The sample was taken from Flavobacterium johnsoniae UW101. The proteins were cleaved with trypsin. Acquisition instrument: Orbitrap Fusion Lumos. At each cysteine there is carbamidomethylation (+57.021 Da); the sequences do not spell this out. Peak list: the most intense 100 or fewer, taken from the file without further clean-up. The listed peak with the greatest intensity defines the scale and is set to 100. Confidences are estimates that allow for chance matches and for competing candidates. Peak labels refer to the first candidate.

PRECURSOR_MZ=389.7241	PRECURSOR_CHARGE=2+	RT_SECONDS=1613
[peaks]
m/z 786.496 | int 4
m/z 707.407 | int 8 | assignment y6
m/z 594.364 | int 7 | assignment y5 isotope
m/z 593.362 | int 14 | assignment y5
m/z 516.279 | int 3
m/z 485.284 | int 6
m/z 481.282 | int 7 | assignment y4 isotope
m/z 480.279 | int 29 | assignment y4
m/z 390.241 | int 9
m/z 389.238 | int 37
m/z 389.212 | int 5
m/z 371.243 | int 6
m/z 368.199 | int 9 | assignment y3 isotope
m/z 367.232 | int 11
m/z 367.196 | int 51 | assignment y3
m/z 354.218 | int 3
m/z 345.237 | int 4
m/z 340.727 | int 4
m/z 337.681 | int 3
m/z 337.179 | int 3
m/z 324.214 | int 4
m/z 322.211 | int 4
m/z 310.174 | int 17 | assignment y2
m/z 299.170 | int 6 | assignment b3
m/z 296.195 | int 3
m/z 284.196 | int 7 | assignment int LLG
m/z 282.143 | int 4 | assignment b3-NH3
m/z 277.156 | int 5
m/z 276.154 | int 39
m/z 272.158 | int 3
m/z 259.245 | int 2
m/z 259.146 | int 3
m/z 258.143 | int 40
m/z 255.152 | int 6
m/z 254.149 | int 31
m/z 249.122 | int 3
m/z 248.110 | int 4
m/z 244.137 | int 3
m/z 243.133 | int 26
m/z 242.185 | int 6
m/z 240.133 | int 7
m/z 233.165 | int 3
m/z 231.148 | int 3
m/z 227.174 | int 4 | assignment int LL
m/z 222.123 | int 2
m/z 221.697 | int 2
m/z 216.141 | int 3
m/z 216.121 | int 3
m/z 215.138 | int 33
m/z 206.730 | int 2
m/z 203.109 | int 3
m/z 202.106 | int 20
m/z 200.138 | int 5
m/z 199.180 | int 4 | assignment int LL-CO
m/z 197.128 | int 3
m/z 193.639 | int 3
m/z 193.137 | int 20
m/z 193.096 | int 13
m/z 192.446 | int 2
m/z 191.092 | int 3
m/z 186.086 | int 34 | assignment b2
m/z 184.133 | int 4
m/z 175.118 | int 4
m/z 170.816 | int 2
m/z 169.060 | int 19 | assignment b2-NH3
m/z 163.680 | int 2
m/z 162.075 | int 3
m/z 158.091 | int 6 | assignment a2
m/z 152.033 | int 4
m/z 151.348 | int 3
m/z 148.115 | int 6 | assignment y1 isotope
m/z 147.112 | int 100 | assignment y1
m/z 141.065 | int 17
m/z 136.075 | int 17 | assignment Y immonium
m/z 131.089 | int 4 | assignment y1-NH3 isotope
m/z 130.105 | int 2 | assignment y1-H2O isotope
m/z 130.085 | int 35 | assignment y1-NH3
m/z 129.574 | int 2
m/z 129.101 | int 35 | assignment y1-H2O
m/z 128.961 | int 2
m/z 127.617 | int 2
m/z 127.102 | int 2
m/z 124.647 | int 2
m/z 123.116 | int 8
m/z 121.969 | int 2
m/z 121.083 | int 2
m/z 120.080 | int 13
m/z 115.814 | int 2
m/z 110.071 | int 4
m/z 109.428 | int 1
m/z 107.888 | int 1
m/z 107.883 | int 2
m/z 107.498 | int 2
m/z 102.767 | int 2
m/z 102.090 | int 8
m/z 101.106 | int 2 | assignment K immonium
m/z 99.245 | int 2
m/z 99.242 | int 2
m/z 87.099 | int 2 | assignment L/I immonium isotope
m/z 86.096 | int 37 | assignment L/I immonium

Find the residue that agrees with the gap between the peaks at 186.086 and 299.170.
The observed gap, 113.084, agrees with the residue mass of leucine or isoleucine (L/I), 113.084.

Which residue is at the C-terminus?
That is lysine (K).

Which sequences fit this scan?
ANLLGYK (0.99)

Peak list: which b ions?
b2 and b3.

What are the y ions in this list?
y1, y2, y3, y4, y5 and y6.

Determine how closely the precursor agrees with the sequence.
The deviation from the calculated m/z of 389.7265 is -6.2 ppm.